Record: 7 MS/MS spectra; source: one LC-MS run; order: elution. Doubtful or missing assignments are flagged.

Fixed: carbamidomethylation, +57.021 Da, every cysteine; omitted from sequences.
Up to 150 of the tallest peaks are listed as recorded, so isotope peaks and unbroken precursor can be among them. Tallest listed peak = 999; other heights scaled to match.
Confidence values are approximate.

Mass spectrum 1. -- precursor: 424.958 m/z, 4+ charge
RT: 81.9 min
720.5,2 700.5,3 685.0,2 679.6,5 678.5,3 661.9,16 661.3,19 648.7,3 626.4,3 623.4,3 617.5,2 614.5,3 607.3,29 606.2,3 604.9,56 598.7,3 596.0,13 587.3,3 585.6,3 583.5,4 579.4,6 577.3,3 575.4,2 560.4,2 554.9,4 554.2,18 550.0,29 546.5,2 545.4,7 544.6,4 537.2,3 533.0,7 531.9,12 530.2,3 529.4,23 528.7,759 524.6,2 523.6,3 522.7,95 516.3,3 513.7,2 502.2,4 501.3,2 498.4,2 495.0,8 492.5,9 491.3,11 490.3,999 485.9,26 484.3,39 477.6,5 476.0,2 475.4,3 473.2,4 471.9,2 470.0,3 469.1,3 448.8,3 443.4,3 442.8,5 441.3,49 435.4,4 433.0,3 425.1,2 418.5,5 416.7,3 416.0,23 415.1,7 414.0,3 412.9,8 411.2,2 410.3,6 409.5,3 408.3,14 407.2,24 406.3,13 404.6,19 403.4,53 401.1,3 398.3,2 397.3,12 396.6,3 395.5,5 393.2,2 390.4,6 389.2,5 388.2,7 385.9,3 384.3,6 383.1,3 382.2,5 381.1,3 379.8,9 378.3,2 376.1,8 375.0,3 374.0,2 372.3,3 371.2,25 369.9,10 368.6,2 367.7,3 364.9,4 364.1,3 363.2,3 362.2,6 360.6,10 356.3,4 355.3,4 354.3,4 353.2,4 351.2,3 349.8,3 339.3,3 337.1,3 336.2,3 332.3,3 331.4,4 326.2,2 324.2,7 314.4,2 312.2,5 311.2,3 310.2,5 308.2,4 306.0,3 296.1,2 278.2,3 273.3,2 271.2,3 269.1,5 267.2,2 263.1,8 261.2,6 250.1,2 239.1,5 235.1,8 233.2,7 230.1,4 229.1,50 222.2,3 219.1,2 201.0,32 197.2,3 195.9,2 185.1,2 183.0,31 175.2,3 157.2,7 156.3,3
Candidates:
1) MDRSSAATTGSACLIR 90%
Elemental formula: C66H117N23O25S2
Bonds covered: 2 of 15
Source protein: Uncharacterized protein (QU38_01830, A0AA40JPZ3)
Matched peaks:
484.3,y14^3+
522.7,y15^3+
229.1,b2-H2O

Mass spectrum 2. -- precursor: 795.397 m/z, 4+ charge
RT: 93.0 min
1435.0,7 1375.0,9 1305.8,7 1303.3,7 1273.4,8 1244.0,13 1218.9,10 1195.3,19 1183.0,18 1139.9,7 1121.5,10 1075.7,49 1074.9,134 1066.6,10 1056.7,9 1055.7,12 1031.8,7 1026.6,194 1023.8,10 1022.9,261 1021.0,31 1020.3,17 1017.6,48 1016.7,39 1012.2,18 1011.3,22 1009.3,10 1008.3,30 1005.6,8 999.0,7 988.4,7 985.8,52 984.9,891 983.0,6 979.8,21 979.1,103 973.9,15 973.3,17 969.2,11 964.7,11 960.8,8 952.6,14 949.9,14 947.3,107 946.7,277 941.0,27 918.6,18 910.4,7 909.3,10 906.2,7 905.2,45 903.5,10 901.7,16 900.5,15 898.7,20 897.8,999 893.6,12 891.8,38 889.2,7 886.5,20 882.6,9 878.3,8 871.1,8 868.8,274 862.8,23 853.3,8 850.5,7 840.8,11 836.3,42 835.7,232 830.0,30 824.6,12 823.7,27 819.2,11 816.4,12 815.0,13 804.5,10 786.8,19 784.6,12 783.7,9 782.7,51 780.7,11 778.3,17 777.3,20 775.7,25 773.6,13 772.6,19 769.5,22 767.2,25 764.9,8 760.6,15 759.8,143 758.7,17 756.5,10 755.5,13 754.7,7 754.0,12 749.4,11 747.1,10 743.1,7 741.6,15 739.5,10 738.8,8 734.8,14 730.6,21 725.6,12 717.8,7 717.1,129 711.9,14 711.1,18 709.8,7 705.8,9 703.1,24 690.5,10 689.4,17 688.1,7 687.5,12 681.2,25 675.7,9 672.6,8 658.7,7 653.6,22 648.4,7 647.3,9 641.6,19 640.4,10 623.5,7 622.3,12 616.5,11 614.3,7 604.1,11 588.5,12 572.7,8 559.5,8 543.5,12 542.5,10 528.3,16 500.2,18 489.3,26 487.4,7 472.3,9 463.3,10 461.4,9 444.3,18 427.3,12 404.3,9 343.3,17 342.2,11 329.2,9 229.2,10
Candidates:
1) INNFSVDLKPNQYQIVSYHNDTPGMVGK 99%
Elemental formula: C141H216N38O44S
Bonds covered: 11 of 27
Source protein: D-3-phosphoglycerate dehydrogenase (serA, A0A0H3KDB7)
Matched peaks:
653.6,y12^2+
703.1,y13^2+
823.7,y15^2+
905.2,y16^2+
1074.9,y19^2+
717.1,y19^3+
835.7,y22^3+
868.8,y23^3+
897.8,y24^3+
946.7,y25^3+
984.9,y26^3+
1022.9,y27^3+
489.3,b4
886.5,b8-NH3
759.8,y14^2+ or y20^3+

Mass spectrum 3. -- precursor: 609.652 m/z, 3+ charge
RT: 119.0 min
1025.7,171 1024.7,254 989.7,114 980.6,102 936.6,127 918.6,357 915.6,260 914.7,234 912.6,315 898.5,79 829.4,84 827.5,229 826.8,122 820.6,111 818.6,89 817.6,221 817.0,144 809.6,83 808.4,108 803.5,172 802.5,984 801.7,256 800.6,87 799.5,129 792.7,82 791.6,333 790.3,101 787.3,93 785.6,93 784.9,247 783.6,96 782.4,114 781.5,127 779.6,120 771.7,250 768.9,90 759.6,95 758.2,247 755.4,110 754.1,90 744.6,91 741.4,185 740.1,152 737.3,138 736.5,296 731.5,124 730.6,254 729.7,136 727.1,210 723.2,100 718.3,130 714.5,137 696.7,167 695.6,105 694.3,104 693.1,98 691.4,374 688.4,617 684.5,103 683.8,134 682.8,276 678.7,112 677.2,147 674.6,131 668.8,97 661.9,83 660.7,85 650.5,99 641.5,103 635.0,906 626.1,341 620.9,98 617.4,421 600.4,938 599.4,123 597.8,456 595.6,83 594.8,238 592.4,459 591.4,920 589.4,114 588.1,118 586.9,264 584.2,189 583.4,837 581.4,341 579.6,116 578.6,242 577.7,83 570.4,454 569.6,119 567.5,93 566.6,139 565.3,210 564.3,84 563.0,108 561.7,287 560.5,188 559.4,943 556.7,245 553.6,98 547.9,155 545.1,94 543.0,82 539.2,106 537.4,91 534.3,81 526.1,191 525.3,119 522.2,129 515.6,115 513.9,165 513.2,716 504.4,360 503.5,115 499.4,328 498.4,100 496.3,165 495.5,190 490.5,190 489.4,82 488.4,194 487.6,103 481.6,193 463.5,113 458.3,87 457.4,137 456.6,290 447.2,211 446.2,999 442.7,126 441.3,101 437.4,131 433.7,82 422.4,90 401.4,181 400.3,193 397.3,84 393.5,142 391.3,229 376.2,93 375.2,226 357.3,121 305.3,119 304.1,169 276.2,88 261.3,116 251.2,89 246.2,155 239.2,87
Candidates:
1) GHDKVFDILNEIAEAR 99%
Elemental formula: C80H127N23O26
Bonds covered: 10 of 15
Source protein: Riboflavin biosynthesis protein (ribF, A0A0H3K8A3)
Matched peaks:
246.2,y2
375.2,y3
446.2,y4
559.4,y5
688.4,y6
802.5,y7
695.6,y12^2+
759.6,y13^2+
817.0,y14^2+
912.6,b8
513.2,b9^2+
570.4,b10^2+
635.0,b11^2+
691.4,b12^2+
727.1,b13^2+
791.6,b14^2+
898.5,y8-NH3
504.4,b9-H2O^2+
447.2,y4 13C
560.5,y5 13C
803.5,y7 13C

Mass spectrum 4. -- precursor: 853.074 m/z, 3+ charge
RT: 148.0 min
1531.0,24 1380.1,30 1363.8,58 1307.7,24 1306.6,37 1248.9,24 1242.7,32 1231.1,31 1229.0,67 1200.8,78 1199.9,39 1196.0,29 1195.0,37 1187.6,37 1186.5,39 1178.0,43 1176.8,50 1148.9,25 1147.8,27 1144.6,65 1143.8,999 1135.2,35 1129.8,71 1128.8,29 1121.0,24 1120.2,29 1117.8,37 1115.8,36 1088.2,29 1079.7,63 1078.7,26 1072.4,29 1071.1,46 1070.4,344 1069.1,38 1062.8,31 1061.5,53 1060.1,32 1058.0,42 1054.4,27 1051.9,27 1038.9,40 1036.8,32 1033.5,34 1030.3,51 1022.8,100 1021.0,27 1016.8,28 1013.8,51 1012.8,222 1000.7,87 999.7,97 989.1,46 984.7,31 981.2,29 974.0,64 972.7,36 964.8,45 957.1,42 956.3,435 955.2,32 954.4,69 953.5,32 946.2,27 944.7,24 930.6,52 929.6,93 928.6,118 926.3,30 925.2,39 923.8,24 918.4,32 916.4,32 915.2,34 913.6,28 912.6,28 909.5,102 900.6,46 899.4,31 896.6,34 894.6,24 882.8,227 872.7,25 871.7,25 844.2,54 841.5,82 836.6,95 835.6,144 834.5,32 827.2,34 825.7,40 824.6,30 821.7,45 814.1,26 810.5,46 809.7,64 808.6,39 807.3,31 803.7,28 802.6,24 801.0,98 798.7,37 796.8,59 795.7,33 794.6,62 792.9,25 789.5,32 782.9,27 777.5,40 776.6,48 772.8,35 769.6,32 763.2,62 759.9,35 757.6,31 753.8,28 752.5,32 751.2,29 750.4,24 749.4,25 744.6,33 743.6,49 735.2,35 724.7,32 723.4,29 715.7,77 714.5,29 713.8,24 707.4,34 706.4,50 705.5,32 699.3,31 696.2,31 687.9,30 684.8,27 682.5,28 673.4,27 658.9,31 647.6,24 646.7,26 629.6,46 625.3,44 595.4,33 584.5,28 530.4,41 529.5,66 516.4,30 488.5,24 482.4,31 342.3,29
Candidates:
1) TGIFDLFGYDLKDYDELFEEK 99%
Elemental formula: C120H169N23O39
Bonds covered: 5 of 20
Source protein: Luciferase-like monooxygenase (NWMN_0331, A0A0H3K666)
Matched peaks:
909.5,y7
956.3,y15^2+
1012.8,y16^2+
1070.4,y17^2+
1143.8,y18^2+
882.8,b15^2+ or y14^2+

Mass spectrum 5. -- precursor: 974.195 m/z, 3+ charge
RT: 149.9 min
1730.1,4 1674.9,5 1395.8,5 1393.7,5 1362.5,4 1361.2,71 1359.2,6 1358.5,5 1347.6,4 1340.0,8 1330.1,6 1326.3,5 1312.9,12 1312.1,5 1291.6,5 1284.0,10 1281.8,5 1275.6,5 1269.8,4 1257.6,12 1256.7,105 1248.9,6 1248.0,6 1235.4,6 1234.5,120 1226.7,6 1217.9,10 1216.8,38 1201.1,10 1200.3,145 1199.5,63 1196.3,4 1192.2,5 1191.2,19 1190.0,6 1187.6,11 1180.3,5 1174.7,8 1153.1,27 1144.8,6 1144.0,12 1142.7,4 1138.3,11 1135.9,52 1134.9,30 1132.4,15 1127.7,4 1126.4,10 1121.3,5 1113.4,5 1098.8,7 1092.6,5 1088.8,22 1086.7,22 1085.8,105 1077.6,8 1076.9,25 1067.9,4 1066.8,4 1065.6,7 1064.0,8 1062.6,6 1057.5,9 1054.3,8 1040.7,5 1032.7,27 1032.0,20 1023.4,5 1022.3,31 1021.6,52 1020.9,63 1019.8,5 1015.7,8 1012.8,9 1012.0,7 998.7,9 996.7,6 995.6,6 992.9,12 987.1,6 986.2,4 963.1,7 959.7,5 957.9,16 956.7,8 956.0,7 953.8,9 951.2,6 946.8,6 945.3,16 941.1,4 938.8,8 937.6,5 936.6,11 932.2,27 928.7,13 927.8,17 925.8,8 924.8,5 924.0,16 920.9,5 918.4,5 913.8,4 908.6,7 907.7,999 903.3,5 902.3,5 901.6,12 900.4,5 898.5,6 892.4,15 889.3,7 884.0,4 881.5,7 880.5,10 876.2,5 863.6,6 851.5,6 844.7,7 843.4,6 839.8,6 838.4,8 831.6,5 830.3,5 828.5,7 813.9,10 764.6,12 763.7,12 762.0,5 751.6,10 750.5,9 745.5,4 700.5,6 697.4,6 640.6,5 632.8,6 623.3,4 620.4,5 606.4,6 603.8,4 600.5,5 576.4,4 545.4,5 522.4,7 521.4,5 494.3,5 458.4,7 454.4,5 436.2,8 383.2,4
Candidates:
1) SLPGVYQISLNLLESELKEAYDLGIR 90%
Elemental formula: C132H214N32O42
Bonds covered: 5 of 25
Matched peaks:
932.2,y16^2+
1088.8,y19^2+
1153.1,y20^2+
1234.5,y21^2+
1361.2,y24^2+
907.7,y24^3+

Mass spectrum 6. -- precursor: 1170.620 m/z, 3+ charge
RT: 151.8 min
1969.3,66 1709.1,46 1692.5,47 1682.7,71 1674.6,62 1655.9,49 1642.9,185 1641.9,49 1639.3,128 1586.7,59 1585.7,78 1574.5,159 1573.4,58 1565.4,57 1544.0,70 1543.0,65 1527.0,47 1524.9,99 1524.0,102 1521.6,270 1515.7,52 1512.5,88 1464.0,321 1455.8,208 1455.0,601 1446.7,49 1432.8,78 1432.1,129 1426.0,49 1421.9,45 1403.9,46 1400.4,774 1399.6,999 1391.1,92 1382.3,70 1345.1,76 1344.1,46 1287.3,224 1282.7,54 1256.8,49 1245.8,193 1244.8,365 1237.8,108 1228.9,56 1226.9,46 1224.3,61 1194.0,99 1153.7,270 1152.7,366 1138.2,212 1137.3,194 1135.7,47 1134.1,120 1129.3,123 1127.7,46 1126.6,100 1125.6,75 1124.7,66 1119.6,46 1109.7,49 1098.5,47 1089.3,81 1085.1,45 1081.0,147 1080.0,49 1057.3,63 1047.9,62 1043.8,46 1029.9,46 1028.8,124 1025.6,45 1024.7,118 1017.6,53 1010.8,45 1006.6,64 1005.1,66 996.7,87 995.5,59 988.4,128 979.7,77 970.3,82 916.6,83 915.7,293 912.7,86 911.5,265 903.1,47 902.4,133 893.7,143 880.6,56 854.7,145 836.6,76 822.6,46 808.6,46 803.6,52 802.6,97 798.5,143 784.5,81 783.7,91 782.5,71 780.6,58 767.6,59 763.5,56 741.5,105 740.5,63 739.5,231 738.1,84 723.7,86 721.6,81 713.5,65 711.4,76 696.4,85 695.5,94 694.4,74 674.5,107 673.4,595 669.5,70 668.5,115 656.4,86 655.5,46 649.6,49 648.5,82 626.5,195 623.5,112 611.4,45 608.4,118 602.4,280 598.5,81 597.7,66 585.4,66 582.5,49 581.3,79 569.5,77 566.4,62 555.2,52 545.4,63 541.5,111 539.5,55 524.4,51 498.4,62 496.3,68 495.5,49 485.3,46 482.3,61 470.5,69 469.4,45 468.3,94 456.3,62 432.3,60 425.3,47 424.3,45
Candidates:
1) VKLEDQPQWINALGDFIQAVPERVDALVMSK 50%
2) VKLEDQPQWLNALGDFIQAVPERVDALVMSK 50%
Matched peaks (first sequence):
648.5,y6
763.5,y7
1244.8,y11
1655.9,y15
902.4,y16^2+
988.4,y18^2+
1080.0,y20^2+
1137.3,y21^2+
1194.0,y22^2+
1399.6,y25^2+
1641.9,y29^2+
585.4,b5
713.5,b6
854.7,b15^2+
1134.1,b20^2+
1432.1,b25^2+
1524.0,b27^2+
1573.4,b28^2+
1639.3,b29^2+
695.5,b6-H2O
1237.8,b10 or b22-H2O^2+
1245.8,y11 13C

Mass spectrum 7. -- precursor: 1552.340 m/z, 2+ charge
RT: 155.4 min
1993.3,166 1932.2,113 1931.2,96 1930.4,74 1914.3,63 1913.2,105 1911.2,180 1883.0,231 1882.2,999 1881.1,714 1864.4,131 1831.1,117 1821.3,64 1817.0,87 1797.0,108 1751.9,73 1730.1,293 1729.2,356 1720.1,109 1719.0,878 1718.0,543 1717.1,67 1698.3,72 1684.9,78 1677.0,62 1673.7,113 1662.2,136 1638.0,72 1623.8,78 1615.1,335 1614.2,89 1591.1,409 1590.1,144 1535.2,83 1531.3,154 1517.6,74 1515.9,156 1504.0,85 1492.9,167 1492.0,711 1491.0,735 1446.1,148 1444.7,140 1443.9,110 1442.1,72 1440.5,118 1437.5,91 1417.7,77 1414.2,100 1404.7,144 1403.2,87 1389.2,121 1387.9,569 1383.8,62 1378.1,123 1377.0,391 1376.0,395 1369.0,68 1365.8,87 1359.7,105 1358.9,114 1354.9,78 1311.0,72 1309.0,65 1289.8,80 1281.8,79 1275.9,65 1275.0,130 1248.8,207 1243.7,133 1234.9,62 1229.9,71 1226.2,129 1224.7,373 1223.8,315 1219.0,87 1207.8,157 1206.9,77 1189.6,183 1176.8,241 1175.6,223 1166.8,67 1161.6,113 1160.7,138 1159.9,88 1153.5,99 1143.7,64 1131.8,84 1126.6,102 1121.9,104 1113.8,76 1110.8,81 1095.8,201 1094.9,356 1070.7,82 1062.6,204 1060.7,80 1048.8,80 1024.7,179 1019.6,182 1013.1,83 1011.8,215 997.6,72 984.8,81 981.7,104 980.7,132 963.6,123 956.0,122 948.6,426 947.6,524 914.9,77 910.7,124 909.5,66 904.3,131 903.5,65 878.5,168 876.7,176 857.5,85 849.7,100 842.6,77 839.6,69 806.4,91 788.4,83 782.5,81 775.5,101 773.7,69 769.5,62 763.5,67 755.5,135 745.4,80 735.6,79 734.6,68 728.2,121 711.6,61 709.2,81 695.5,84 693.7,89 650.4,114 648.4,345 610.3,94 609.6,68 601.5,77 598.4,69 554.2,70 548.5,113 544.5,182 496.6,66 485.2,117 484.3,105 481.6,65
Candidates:
1) IIKENIQAALEYGAVDTVIDAIDTIVTSK 99%
Elemental formula: C138H231N33O47
Bonds covered: 19 of 28
Source protein: Ribitol-5-phosphate cytidylyltransferase 1 (tarI1, Q99WW8)
Matched peaks:
648.4,y6
763.5,y7
876.7,y8
947.6,y9
1062.6,y10
1175.6,y11
1275.0,y12
1376.0,y13
1491.0,y14
1590.1,y15
1718.0,y17
1881.1,y18
1311.0,y25^2+
484.3,b4
598.4,b5
711.6,b6
839.6,b7
910.7,b8
1094.9,b10
1223.8,b11
1443.9,b13
1614.2,b15
1729.2,b16
745.4,y7-H2O
963.6,b9-H2O
1206.9,b11-NH3
1369.0,b12-H2O
1911.2,b18-H2O
1358.9,a12 or y13-NH3
1095.8,b10 13C
1275.9,y12 13C
1377.0,y13 13C
1492.0,y14 13C
1730.1,b16 13C
1882.2,y18 13C

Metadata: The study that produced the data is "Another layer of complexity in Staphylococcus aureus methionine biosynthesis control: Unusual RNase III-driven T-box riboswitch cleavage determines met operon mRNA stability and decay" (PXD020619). In terms of species, the sample is from Staphylococcus aureus subsp. aureus str. Newman. The digest was prepared with trypsin. Spectra were acquired by CID fragmentation. The fragment scans are low resolution (about ±0.5 m/z).